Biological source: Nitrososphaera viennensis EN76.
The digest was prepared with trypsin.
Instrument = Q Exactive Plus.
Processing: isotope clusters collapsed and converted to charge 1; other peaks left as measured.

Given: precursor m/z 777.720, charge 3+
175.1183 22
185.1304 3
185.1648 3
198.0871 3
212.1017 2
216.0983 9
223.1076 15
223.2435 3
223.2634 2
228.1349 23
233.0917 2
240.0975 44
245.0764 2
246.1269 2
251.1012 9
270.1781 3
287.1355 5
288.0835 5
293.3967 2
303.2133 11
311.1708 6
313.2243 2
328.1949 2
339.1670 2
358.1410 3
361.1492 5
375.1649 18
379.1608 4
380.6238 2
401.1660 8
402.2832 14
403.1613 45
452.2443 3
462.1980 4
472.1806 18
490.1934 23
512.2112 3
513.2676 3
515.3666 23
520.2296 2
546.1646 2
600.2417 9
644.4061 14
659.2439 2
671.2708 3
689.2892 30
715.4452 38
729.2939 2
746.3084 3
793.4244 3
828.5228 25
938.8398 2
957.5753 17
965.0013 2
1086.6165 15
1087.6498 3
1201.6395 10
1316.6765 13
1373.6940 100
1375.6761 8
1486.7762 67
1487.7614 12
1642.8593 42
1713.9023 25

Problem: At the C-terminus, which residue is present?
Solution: That is arginine (R).

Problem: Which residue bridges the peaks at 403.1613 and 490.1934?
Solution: For a gap of 87.0321, the match is serine (S), with residue mass 87.0320.

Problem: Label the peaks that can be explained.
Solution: y1 +R 175.1183, y2 +K 303.2133, y3 +V 402.2832, y4 +I 515.3666, y5 +E 644.4061, y6 +A 715.4452, y7 +L 828.5228, y8 +E 957.5753, y9 +E 1086.6165, y10 +D 1201.6395, y11 +D 1316.6765, y12 +G 1373.6940, y13 +L 1486.7762, y14(2+) +V 793.4244, y15 +G 1642.8593, y16 +A 1713.9023, y18(2+) +SQ 965.0013, b2 +[-17.0265]-QQ 240.0975, b3 +Y 403.1613, b4 +S 490.1934, b6 +QA 689.2892, b7 +G 746.3084, b4-H2O 472.1806, b5-H2O 600.2417, b6-H2O 671.2708, a2 212.1017, a3 375.1649, a4 462.1980, internal LA 185.1304, internal SQ-H2O 198.0871, internal SQ 216.0983, internal YS-CO 223.1076, internal AGV 228.1349, internal YS-H2O 233.0917, internal DE 245.0764, internal YS 251.1012, internal SQA 287.1355, internal GDD 288.0835, internal QYS-H2O 361.1492, internal QYS 379.1608, internal LGDD 401.1660

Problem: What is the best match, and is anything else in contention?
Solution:
  [-17.0265]-QQYSQAGVLGDDEELAEIVKR (firm, 99%)

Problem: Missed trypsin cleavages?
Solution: 1 found, after K20.

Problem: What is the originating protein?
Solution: Large ribosomal subunit protein uL30 (rpl30p, A0A060HK13), residues 135 to 155.

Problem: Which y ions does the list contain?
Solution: y1, y2, y3, y4, y5, y6, y7, y8, y9, y10, y11, y12, y13, y14, y15, y16 and y18.